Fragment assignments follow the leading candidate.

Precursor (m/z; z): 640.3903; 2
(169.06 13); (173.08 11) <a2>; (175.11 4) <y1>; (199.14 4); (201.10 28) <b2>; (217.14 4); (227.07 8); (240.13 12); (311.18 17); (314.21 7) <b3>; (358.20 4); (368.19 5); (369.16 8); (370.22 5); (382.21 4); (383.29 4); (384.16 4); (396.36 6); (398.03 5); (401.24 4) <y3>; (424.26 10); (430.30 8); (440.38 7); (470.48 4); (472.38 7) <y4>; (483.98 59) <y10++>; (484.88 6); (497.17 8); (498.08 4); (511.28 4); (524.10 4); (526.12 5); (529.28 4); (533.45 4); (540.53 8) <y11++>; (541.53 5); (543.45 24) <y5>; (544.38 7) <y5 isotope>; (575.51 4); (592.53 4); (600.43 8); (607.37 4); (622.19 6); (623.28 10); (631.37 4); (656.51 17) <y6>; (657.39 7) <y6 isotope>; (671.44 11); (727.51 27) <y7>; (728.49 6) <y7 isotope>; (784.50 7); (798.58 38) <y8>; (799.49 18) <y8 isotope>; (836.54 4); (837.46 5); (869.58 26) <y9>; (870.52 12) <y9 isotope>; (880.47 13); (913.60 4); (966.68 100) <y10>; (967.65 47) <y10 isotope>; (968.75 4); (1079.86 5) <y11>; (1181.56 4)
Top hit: AEIPAAAIAAIIR
How sure: 99%
PTMs: none
Elemental formula: C58H102N16O16
Theoretical neutral mass: 1278.7660 Da
Error: +0.1 ppm
Cleavages seen: 10 of 12
Order not shown by the fragments: A1-E2

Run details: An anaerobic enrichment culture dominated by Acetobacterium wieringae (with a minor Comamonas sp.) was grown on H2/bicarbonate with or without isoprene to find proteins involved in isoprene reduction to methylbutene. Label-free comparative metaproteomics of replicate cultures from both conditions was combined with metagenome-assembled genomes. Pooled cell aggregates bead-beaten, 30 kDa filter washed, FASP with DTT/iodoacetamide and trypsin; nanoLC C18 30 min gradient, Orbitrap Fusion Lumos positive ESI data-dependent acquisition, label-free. The sample: organism: enrichment culture (Acetobacterium wieringae and Comamonas sp.); material: cells; medium: H2/bicarbonate minimal medium; treatment: no isoprene; time: 10 days. Enzyme: trypsin. Spectra were acquired by HCD fragmentation; the instrument was Orbitrap Fusion Lumos. Fragments were measured at unit resolution, so match them within 0.5 m/z.